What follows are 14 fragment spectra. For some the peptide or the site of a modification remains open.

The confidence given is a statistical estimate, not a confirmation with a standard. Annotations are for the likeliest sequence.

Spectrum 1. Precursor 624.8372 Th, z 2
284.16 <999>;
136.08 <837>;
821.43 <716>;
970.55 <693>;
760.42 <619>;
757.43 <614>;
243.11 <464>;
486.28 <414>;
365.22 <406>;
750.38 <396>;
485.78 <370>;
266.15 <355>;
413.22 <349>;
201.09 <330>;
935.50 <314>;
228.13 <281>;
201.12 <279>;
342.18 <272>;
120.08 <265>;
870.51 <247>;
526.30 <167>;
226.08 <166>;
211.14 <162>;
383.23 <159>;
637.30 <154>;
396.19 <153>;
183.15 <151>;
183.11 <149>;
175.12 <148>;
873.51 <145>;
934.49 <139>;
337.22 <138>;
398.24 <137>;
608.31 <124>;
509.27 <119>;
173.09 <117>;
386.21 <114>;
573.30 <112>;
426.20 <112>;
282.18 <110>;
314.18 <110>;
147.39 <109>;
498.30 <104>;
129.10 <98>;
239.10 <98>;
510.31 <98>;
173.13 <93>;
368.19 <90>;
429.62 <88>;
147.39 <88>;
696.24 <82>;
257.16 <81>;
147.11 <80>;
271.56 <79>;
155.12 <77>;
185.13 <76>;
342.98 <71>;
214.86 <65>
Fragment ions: y1 +R = 175.12 | y5 = 637.30 | y6 +L = 750.38 | y7 +A = 821.43 | y8 +L = 934.49 | b2 +EA = 201.09 | b3 +L = 314.18 | b5 +LA = 498.30 | y3-NH3 = 386.21 | y5-CH4SO = 573.30 | y7-CH4SO = 757.43 | y8-CH4SO = 870.51 | a2 = 173.09
Putative IDs:
- EALLALSM[+15.9949]LDR isolated at M+1 (0.99)
Mods: oxidation on M8; Cleavages seen: 6 of 10; Measured neutral mass: 1247.660 Da (M+1 peak)

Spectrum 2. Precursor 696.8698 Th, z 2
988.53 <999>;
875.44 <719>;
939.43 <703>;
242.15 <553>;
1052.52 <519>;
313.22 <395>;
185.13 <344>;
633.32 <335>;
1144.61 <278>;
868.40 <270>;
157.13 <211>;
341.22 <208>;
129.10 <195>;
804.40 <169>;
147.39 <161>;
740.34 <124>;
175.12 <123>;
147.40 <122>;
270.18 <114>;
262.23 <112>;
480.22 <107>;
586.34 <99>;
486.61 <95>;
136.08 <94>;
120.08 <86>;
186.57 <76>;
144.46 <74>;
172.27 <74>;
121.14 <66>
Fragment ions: y1 +R = 175.12 | y3 +W[+31.9898]S = 480.22 | y5 +M[+15.9949]I = 740.34 | y6 +Q = 868.40 | y7 +A = 939.43 | y8 +L = 1052.52 | b2 +AL = 185.13 | b3 +G = 242.15 | b4 +V = 341.22 | y6-CH4SO = 804.40 | y7-CH4SO = 875.44 | y10-CH4SO = 1144.61 | a2 = 157.13 | a4 = 313.22 | int LGV = 270.18
Putative IDs:
- ALGVLAQM[+15.9949]IW[+31.9898]SR (0.85)
Mods: oxidation on M8 and dioxidation on W10; Cleavages seen: 8 of 11; Measured neutral mass: 1391.725 Da

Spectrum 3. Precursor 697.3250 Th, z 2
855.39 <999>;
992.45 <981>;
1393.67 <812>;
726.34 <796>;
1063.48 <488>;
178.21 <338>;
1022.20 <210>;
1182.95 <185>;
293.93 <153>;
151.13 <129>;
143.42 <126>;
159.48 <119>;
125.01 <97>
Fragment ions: y5 = 726.34 | y6 +E = 855.39 | y7 +H = 992.45 | y8 +A = 1063.48
Putative IDs:
- LSEAHEWNHNR isolated at M+1 (0.90)
Mods: none; Cleavages seen: 4 of 10; Measured neutral mass: 1392.635 Da (M+1 peak)

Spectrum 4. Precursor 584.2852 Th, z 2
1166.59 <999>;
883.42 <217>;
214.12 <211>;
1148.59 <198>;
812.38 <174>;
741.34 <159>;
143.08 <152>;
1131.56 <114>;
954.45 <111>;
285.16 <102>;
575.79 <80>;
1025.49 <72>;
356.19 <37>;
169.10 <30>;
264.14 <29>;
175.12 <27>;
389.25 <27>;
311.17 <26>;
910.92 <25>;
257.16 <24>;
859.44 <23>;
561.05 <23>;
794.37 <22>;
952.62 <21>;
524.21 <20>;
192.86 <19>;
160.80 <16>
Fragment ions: y7 = 741.34 | y8 +A = 812.38 | y9 +A = 883.42 | y10 +A = 954.45 | y11 +A = 1025.49 | b2 +AA = 143.08 | b3 +A = 214.12 | b4 +A = 285.16 | b5 +A = 356.19 | y8-H2O = 794.37 | a4 = 257.16
Putative IDs:
- AAAAAASAYDASK (0.90)
Mods: none; Cleavages seen: 5 of 12; Measured neutral mass: 1166.556 Da

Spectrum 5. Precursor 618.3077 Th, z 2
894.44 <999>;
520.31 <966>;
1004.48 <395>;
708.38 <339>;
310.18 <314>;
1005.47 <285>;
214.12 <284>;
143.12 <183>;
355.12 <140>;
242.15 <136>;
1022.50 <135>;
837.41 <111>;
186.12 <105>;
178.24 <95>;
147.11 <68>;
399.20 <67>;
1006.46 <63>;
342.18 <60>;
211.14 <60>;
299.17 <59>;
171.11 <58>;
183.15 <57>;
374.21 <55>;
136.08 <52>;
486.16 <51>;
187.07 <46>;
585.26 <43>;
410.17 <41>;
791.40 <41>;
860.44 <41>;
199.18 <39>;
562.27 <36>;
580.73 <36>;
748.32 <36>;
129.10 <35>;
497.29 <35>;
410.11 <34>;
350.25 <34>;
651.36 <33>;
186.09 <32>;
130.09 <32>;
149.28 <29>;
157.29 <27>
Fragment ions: y1 +K = 147.11 | y2 +Y = 310.18 | y4 +PL = 520.31 | y5 +M = 651.36 | y6 +G = 708.38 | y7 +E = 837.41 | y8 +G = 894.44 | y9 +Q = 1022.50 | b2 +[+43.0058]-GI = 214.12 | b3 +Q = 342.18 | b4 +G = 399.20 | b6 +EG = 585.26 | y1-H2O = 129.10 | y1-NH3 = 130.09 | y9-H2O = 1004.48 | y9-NH3 = 1005.47 | a2 = 186.12 | int PL-CO = 183.15 | int QG = 186.09 | int GE = 187.07 | int PL = 211.14 | int IQ = 242.15 | int IQG = 299.17 | immonium Y = 136.08
Putative IDs:
- [+43.0058]-GIQGEGMPLYK (0.85)
Mods: carbamylation on the N-terminus; Cleavages seen: 8 of 10; Measured neutral mass: 1234.601 Da

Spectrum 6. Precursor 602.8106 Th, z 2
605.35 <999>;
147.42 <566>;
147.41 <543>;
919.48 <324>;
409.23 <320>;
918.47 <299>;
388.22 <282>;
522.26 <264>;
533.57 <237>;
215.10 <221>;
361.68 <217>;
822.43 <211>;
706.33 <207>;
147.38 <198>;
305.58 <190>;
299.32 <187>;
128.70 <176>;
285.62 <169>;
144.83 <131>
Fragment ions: y3 +PHR = 409.23 | y5 +PV = 605.35 | y8 +PSE = 918.47 | b2 +VD = 215.10 | y8 M+1 = 919.48
Putative IDs:
- VDAPSEPVPHR isolated at M+1 (0.80)
Measured neutral mass: 1203.607 Da (M+1 peak)

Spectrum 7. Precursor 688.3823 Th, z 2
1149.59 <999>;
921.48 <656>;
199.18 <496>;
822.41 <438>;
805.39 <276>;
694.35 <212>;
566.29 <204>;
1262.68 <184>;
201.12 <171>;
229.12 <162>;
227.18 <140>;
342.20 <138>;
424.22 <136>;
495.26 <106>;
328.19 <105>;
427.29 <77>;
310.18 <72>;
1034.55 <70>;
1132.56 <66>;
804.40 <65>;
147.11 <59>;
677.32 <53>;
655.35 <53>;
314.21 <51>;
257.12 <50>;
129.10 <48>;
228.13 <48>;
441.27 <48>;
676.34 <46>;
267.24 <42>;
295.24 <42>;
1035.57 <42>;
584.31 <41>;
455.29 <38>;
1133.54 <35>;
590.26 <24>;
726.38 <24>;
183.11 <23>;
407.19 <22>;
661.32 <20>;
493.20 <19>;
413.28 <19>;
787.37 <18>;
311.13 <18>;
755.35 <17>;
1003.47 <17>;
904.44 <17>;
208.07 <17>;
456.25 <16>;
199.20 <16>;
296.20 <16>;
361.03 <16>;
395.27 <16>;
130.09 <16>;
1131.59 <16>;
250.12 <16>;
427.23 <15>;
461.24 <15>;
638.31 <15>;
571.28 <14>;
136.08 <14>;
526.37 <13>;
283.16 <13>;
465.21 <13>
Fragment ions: y1 +K = 147.11 | y2 +Y = 310.18 | y3 +N = 424.22 | y4 +A = 495.26 | y5 +A = 566.29 | y6 +Q = 694.35 | y7 +Q = 822.41 | y8 +V = 921.48 | y8(2+) = 461.24 | y9 +L = 1034.55 | y10 +N[+0.9840] = 1149.59 | y11 +L = 1262.68 | b2 +IL = 227.18 | b3 +N[+0.9840] = 342.20 | b4 +L = 455.29 | y1-H2O = 129.10 | y1-NH3 = 130.09 | y3-NH3 = 407.19 | y6-NH3 = 677.32 | y7-NH3 = 805.39 | y10-NH3 = 1132.56 | a2 = 199.18 | a3 = 314.21 | a4 = 427.29 | int LN[+0.9840]-CO = 201.12 | int VQ = 228.13 | int LN[+0.9840] = 229.12 | int QQ = 257.12 | int N[+0.9840]LV = 328.19 | int VQQA = 427.23 | int LN[+0.9840]LV = 441.27 | int N[+0.9840]LVQ = 456.25 | immonium Y = 136.08
Putative IDs:
- ILN[+0.9840]LVQQAANYK (0.99)
Mods: deamidation on N3; Cleavages seen: 11 of 11; Measured neutral mass: 1374.750 Da

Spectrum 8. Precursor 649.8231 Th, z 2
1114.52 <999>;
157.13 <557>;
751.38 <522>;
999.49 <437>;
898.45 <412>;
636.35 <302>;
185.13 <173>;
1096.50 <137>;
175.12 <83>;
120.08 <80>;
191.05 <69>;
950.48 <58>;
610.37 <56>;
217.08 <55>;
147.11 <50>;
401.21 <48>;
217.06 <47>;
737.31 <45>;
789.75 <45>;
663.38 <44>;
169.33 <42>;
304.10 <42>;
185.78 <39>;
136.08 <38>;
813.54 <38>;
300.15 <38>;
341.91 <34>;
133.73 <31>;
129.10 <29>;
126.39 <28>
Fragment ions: y1 +R = 175.12 | y5 = 636.35 | y6 +N[+0.9840] = 751.38 | y7 +F = 898.45 | y8 +T = 999.49 | y9 +D = 1114.52 | b2 +AI = 185.13 | b3 +D = 300.15 | b4 +T = 401.21 | y9-H2O = 1096.50 | a2 = 157.13 | int DT = 217.08 | immonium F = 120.08 | immonium Y = 136.08
Putative IDs:
- AIDTFN[+0.9840]GYQLR (0.99)
Mods: deamidation on N6; Cleavages seen: 6 of 10; Measured neutral mass: 1297.632 Da

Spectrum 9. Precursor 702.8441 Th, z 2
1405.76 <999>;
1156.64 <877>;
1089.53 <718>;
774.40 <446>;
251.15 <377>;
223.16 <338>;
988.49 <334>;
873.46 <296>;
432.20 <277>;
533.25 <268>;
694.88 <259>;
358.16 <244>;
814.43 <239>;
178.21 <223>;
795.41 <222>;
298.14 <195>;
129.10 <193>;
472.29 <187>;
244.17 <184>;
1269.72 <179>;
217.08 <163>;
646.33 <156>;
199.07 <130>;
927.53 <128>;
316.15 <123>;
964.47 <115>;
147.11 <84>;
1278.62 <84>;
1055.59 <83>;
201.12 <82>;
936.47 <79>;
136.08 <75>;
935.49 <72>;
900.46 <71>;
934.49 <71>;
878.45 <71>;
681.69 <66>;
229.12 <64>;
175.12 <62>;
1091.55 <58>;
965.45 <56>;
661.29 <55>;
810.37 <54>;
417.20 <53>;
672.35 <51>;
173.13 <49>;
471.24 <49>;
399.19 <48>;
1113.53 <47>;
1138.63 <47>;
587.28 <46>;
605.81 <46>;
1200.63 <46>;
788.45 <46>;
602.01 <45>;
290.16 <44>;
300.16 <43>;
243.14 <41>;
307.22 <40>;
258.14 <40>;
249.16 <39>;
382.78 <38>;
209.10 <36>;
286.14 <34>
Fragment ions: y1 +R = 175.12 | y3 +PC[+57.0215] = 432.20 | y4 +T = 533.25 | y5 +L = 646.33 | y6 +Q = 774.40 | y7 +V = 873.46 | y8 +D = 988.49 | y9 +T = 1089.53 | b2 +N[+0.9840]T = 217.08 | b3 +V = 316.15 | b4 +T = 417.20 | b2-H2O = 199.07 | b3-H2O = 298.14 | b4-H2O = 399.19
Putative IDs:
- N[+0.9840]TVTDVQLTPC[+57.0215]R (0.98)
Mods: deamidation on N1 and carbamidomethylation on C11; Cleavages seen: 9 of 11; Measured neutral mass: 1403.674 Da

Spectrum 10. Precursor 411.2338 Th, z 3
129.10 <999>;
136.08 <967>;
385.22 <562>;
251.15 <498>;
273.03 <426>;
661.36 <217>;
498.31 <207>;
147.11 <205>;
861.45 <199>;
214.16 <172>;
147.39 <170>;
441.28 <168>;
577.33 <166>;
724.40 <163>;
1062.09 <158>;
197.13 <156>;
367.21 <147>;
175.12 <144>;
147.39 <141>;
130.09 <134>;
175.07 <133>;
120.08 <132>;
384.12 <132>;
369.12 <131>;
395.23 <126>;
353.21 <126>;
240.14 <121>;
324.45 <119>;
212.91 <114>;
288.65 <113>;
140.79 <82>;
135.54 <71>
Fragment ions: y1 +K = 147.11 | y3 +HT = 385.22 | y4 +L = 498.31 | y5 +Y = 661.36 | y7 +AE = 861.45 | b4 = 441.28 | y1-H2O = 129.10 | y1-NH3 = 130.09 | y3-H2O = 367.21 | b2-NH3 = 240.14 | b3-NH3 = 353.21 | int LH = 251.15 | immonium Y = 136.08
Putative IDs:
- KQIAEYLHTK isolated at M+1 (0.99)
Mods: none; Cleavages seen: 6 of 9; Measured neutral mass: 1230.680 Da (M+1 peak)

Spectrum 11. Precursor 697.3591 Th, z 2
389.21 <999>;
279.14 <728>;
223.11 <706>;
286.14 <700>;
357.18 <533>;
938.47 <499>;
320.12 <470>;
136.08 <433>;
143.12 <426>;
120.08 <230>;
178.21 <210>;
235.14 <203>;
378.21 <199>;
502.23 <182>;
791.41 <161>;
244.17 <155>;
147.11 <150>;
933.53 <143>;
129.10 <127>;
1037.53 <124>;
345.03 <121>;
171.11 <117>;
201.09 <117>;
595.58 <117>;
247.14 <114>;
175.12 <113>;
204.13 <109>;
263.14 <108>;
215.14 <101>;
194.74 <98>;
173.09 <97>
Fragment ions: y1 +K = 147.11 | y2 +G = 204.13 | y4 +GQ = 389.21 | y7 +ALW[+31.9898] = 791.41 | y8 +F = 938.47 | y9 +V = 1037.53 | b2 +AV = 171.11 | b3 +D = 286.14 | b4 +A = 357.18 | y1-H2O = 129.10 | a2 = 143.12 | int VF = 247.14 | immonium F = 120.08
Putative IDs:
- AVDAVFALW[+31.9898]GQGK (0.85)
Mods: dioxidation on W9; Cleavages seen: 8 of 12; Measured neutral mass: 1392.704 Da

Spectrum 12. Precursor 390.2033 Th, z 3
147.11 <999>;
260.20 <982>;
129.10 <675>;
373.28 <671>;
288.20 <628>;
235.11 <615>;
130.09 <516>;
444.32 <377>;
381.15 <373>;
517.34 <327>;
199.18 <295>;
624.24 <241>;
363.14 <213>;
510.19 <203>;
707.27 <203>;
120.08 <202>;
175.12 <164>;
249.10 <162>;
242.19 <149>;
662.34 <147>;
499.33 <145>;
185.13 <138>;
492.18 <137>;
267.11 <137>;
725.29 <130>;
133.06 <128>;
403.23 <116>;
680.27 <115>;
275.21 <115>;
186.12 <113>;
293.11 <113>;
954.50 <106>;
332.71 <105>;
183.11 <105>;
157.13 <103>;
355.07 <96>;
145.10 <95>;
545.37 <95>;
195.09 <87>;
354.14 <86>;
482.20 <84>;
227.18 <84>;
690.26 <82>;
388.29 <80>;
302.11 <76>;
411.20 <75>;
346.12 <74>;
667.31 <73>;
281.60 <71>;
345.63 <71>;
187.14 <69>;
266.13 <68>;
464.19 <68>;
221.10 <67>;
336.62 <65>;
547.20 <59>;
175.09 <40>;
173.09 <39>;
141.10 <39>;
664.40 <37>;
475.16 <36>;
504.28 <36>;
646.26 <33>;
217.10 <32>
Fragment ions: y1 +K = 147.11 | y2 +L = 260.20 | y3 +L = 373.28 | y3(2+) = 187.14 | y4 +A = 444.32 | y5 +T = 545.37 | b3 +N[+0.9840]QH = 381.15 | b4 +E = 510.19 | b5 +N = 624.24 | b6 +T = 725.29 | b6(2+) = 363.14 | y1-H2O = 129.10 | y1-NH3 = 130.09 | y2-H2O = 242.19 | b4-H2O = 492.18 | b6-H2O = 707.27 | b6-H2O(2+) = 354.14 | a4 = 482.20 | int TA-CO = 145.10 | int AL-CO = 157.13 | int TA = 173.09 | int AL = 185.13 | int LL-CO = 199.18 | int LL = 227.18 | int HE-H2O = 249.10 | int QH = 266.13 | int HE = 267.11
Putative IDs:
- N[+0.9840]QHENTALLK (0.95)
Mods: deamidation on N1; Cleavages seen: 7 of 9; Measured neutral mass: 1167.588 Da

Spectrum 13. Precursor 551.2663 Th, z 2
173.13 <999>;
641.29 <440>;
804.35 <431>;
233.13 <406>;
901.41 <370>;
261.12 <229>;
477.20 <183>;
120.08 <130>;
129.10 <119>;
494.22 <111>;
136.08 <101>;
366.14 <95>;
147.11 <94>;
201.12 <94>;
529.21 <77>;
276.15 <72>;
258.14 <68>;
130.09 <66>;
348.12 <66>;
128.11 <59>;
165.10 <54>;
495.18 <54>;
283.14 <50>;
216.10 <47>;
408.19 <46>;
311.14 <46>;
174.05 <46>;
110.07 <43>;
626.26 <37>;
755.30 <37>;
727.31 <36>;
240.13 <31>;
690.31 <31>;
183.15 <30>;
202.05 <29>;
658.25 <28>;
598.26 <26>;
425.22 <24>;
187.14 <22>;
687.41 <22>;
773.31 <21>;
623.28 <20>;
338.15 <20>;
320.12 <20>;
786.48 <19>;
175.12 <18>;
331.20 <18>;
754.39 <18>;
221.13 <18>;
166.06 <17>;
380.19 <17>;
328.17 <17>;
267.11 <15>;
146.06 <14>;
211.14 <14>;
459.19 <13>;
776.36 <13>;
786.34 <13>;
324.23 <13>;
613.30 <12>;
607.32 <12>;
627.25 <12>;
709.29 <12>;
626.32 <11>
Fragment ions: y1 +K = 147.11 | y2 +E = 276.15 | y3 +W[+31.9898] = 494.22 | y4 +F = 641.29 | y5 +Y = 804.35 | y6 +P = 901.41 | b2 +SI = 201.12 | y1-H2O = 129.10 | y1-NH3 = 130.09 | y2-H2O = 258.14 | y3-NH3 = 477.20 | y4-H2O = 623.28 | y5-H2O = 786.34 | a2 = 173.13 | int IP-CO = 183.15 | int IP = 211.14 | int PY-CO = 233.13 | int PY = 261.12 | int YF-CO = 283.14 | int YF = 311.14 | int W[+31.9898]E-CO = 320.12 | int FW[+31.9898]-CO = 338.15 | int W[+31.9898]E = 348.12 | int FW[+31.9898] = 366.14 | int PYF = 408.19 | int YFW[+31.9898] = 529.21 | int PYFW[+31.9898] = 626.26 | int YFW[+31.9898]E = 658.25 | immonium F = 120.08 | immonium Y = 136.08
Putative IDs:
- SIPYFW[+31.9898]EK (0.90)
Mods: dioxidation on W6; Cleavages seen: 6 of 7; Measured neutral mass: 1100.518 Da

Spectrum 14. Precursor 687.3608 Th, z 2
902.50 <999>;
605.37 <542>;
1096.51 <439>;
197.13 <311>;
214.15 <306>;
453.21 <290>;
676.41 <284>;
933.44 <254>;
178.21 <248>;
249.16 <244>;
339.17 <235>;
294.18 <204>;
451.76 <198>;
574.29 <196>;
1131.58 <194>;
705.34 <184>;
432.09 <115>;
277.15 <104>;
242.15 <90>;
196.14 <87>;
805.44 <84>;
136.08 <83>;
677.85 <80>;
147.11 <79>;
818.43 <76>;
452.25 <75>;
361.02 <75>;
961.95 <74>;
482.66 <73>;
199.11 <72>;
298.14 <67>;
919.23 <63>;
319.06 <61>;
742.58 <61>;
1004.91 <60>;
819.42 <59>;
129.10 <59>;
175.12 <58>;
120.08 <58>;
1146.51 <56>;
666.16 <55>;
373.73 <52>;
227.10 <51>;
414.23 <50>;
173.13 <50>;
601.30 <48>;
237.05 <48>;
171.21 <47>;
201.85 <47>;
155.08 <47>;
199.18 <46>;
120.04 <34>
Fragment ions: y1 +K = 147.11 | y2 +F = 294.18 | y5 +PTL = 605.37 | y6 +A = 676.41 | y7 +E = 805.44 | y8 +P = 902.50 | y8(2+) = 451.76 | y10 +ND = 1131.58 | b2 +QL = 242.15 | y1-H2O = 129.10 | y2-NH3 = 277.15 | b3-NH3 = 339.17 | b4-H2O = 453.21 | a2 = 214.15 | precursor-H2O(2+) = 677.85 | int PT = 199.11 | int PE = 227.10 | int PEA = 298.14 | immonium F = 120.08
Putative IDs:
- QLNDPEAPTLFK isolated at M+1 (0.99)
Mods: none; Cleavages seen: 7 of 11; Measured neutral mass: 1372.707 Da (M+1 peak)

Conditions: Organisms in this study: Spodoptera frugiperda and Trichoplusia ni. The digesting enzyme was trypsin. The peak lists were processed by MaxQuant, which moves fragments of known charge to their 1+ m/z.